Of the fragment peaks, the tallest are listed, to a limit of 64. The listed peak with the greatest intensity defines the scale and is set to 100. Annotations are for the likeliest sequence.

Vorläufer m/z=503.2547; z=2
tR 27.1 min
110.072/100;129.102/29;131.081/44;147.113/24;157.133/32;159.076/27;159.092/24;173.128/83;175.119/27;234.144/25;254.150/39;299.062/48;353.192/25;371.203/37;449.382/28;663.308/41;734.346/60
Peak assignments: y1 +K 147.11 | y2 +S 234.14 | y3 +H 371.20 | y5 +EY 663.31 | y6 +A 734.35 | b2 +AS 159.08 | y1-H2O 129.10 | y3-H2O 353.19 | b3-H2O 254.15 | a2 131.08 | imm(H) 110.07
First choice: ASLAEYHSK (firm)
PTMs: none
Molecular formula: C44H68N12O15
Precursor mass error: +2.1 ppm
Backbone bonds with an ion: 6 of 8
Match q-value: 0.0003
From protein: Apolipoprotein A-I (APOA1, A0A9L0RR06)
Position in protein: 195-203
Protein's organism: Equus caballus
Specificity: one end was not made by the enzyme
Order not shown by the fragments: A1-S2, E5-Y6

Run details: Source organism: Equus caballus. Conditions of this sample: material: synovial fluid; extract: ProteoMiner depleted. The protease here was trypsin. Instrument of acquisition: Q Exactive.